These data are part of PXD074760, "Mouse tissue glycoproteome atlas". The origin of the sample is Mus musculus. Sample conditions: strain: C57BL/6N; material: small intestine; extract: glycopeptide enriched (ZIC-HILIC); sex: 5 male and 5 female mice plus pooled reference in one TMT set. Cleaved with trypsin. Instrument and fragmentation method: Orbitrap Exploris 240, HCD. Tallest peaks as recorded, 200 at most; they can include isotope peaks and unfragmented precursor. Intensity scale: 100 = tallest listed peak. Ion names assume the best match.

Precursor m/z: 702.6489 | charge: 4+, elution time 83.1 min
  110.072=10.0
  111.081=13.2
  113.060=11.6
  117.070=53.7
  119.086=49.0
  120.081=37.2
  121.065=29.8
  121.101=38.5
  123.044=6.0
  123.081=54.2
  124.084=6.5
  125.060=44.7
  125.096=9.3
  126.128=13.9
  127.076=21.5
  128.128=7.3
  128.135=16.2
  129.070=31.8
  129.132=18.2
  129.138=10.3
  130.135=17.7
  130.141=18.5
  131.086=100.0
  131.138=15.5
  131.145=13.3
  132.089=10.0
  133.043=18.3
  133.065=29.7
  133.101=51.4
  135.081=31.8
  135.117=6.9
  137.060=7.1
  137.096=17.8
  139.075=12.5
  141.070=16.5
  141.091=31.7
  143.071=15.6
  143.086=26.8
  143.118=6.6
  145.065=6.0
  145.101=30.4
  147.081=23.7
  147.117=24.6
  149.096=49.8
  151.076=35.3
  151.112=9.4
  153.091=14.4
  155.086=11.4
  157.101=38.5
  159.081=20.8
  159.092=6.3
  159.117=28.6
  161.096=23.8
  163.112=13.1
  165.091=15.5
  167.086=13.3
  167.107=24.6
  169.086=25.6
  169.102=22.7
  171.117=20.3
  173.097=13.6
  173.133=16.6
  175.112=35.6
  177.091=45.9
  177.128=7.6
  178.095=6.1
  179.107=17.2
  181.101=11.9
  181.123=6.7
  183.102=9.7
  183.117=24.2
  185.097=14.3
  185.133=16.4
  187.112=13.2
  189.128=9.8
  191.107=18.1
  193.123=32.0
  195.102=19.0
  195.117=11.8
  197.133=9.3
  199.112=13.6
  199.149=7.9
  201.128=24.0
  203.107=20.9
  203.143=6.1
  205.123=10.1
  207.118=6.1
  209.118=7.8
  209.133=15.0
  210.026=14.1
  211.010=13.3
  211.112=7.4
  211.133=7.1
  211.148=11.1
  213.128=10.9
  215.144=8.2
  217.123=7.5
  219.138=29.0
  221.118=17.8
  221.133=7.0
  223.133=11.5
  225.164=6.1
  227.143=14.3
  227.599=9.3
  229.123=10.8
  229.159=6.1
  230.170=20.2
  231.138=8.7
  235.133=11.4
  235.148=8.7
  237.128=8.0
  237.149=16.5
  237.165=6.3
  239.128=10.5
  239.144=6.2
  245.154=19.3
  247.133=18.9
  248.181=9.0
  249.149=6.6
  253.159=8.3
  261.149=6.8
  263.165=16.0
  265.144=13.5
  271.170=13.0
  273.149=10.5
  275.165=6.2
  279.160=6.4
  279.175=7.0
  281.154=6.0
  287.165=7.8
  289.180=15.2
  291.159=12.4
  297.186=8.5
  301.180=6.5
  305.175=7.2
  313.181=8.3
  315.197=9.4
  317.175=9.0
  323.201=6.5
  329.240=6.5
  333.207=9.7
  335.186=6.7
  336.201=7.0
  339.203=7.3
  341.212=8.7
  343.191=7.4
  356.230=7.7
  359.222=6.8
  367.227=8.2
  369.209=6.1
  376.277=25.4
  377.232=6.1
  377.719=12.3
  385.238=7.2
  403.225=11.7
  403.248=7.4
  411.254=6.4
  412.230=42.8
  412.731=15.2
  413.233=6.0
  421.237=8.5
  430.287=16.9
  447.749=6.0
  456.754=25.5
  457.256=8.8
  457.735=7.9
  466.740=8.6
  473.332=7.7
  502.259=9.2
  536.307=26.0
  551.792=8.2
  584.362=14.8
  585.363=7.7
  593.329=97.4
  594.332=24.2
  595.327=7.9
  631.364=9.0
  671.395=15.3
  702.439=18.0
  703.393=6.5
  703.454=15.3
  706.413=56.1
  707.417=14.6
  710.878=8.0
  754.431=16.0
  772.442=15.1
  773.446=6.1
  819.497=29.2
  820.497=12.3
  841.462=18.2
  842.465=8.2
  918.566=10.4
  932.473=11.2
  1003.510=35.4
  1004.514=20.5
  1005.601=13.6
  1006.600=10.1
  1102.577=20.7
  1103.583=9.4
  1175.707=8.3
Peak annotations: 376.28 is y1 +K(+229.16), 536.31 is y2 +C(+57.02), 593.33 is y3 +G, 706.41 is y4 +I, 819.50 is y5 +I, 918.57 is y6 +V, 1005.60 is y7 +S, 1175.71 is y9 +GL, 595.33 is y22^4+, 329.24 is b1 +(+229.16)-V, 430.29 is b2 +T, 584.36 is b4 +PG, 671.40 is b5 +S, 772.44 is b6 +T, 932.47 is b7 +C(+57.02), 1003.51 is b8 +A, 1102.58 is b9 +V, 754.43 is b6-18, 120.08 is Imm-F, 133.04 is Imm-C(cam), 230.17 is intact tag, 126.13 is tag reporter, 128.13 is tag reporter, 128.14 is tag reporter, 129.13 is tag reporter, 129.14 is tag reporter, 130.14 is tag reporter, 130.14 is tag reporter, 131.14 is tag reporter, 131.15 is tag reporter, 585.36 is b4 isotope, 594.33 is y3 isotope, 707.42 is y4 isotope, 773.45 is b6 isotope, 820.50 is y5 isotope, 1004.51 is b8 isotope, 1006.60 is y7 isotope, 1103.58 is b9 isotope
Suggested sequence: (+229.16)-VTPGSTC(+57.02)AVFGLGGVGLSVIIGC(+57.02)K(+229.16)
ID confidence: firm
Calculated mass: 2806.5491 Da | Precursor error: +6.2 ppm | Intensity explained: 23% | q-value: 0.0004 | From protein: Alcohol dehydrogenase 1 (Adh1, P00329) | Species: Mus musculus | Neutral mass: 2806.566 Da